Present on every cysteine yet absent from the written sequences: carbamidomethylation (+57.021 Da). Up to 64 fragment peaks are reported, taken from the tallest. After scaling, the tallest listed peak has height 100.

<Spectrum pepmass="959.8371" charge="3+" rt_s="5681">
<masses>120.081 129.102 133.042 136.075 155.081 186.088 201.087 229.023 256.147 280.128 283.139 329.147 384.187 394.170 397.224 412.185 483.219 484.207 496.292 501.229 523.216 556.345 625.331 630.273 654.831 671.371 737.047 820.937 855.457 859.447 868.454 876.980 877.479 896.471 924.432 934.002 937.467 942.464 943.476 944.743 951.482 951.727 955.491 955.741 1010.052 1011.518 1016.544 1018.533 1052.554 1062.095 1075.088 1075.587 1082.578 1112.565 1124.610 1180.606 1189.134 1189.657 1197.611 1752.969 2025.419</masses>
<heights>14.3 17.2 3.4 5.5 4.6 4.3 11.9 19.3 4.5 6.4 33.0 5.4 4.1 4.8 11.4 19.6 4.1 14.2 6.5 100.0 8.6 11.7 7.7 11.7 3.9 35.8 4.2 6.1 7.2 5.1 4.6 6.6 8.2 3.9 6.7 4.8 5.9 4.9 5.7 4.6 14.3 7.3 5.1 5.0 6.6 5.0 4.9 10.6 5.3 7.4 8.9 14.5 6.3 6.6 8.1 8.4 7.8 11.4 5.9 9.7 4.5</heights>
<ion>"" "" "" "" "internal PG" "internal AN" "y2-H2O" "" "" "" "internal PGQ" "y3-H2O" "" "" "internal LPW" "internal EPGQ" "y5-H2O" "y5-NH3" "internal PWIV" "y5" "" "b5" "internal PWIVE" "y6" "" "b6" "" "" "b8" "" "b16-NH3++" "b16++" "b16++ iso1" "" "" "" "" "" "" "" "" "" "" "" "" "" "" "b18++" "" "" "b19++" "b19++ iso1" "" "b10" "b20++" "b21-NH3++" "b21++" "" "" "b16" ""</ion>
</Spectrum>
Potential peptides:
- KSVQIDPSEQKTLANLPWIVEPGQEA [90%]
Mods: none | Share of listed intensity explained: 62% | Backbone bonds with an ion: 9 of 25 | Stretches of unproven order: K1-I5, P7-S8, E9-Q10, K11-L16, P17-W18, P22-A26

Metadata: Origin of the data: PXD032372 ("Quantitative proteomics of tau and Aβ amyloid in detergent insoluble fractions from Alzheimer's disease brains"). The sample comes from Homo sapiens. Sarkosyl-insoluble pellets from frontal cortex of Alzheimer's disease brains were analysed by quantitative proteomics to measure amyloid-beta and tau peptides and their modifications. All runs are from AD brains; there is no control group. Sample conditions: material: frontal cortex; clinical group: Alzheimer's disease. Peptides were produced with Lys-N as the protease. Fragmentation by HCD; spectra measured on Orbitrap Eclipse.